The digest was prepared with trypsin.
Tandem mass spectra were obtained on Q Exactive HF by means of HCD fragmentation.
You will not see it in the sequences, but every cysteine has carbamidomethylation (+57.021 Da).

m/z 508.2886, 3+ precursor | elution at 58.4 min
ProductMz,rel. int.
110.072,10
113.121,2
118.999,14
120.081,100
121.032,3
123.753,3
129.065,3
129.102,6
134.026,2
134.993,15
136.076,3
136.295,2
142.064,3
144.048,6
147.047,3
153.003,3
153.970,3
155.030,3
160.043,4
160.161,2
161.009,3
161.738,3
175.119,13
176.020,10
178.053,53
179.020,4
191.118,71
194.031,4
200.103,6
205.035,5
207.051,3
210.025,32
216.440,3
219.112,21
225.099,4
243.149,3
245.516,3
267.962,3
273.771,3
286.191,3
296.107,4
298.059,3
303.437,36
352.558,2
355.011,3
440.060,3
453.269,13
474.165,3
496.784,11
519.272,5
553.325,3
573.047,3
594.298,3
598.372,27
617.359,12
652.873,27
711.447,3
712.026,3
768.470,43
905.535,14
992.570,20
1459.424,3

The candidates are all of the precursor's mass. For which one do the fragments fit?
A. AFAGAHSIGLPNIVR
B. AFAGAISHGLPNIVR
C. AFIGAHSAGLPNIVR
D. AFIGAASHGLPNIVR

AFAGAISHGLPNIVR, labeled B.

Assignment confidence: near certain, 99%
Peaks accounted for: {"110.072": "immonium H", "120.081": "immonium F", "129.065": "int AG", "175.119": "y_1", "191.118": "a_2", "200.103": "int AGA", "219.112": "b_2", "225.099": "int SH", "453.269": "y_8 2+", "496.784": "y_9 2+", "553.325": "y_10 2+", "598.372": "y_5", "617.359": "y_12 2+", "652.873": "y_13 2+", "711.447": "y_6", "768.470": "y_7", "905.535": "y_8", "992.570": "y_9"}